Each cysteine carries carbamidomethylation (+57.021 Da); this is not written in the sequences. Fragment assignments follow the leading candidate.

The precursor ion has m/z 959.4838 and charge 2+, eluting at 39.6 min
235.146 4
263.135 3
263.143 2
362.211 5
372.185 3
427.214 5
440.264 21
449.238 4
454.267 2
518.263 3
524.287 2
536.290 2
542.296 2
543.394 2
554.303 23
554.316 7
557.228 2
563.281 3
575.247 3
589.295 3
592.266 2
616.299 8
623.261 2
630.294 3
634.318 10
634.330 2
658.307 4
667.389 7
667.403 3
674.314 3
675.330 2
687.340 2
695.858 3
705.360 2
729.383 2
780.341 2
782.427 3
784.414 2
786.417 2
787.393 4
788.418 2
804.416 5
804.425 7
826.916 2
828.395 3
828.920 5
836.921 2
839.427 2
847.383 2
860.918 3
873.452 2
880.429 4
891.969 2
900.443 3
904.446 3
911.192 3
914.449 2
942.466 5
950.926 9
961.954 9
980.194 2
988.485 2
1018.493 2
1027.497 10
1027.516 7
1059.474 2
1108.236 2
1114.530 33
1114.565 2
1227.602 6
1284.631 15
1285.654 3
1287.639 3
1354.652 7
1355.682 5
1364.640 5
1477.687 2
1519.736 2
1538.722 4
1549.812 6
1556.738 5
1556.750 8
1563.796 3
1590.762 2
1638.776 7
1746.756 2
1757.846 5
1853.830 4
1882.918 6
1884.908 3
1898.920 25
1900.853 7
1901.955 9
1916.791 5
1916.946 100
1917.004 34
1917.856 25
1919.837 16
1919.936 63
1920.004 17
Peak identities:
440.26: y4+
554.30: y5+
667.39: y6+
782.43: y7+
1027.50: y9+
1114.53: y10+
1227.60: y11+
1284.63: y12+
1355.68: y13+
1556.75: y15+
263.14: b2+
362.21: b3+
449.24: b4+
563.28: b5+
634.32: b6+
804.43: b8+
1364.64: b13+
1538.72: y15-H2O+
1638.78: y16-NH3+
616.30: b6-H2O+
674.31: b7-NH3+
786.42: b8-H2O+
787.39: b8-NH3+
873.45: b9-H2O+
988.49: b10-NH3+
235.15: a2+
372.19: internal-VSNA
Top hit: VYVSNAGLSNMN[Deamidated]INPAPR, 80% / VYVSNAGLSN[Deamidated]MNINPAPR, 20%
The peaks do not settle the modification site.

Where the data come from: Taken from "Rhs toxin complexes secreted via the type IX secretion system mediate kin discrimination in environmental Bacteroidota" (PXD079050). The sample analysed here came from Chryseobacterium nematophagum. enzyme=trypsin. Acquired on timsTOF HT.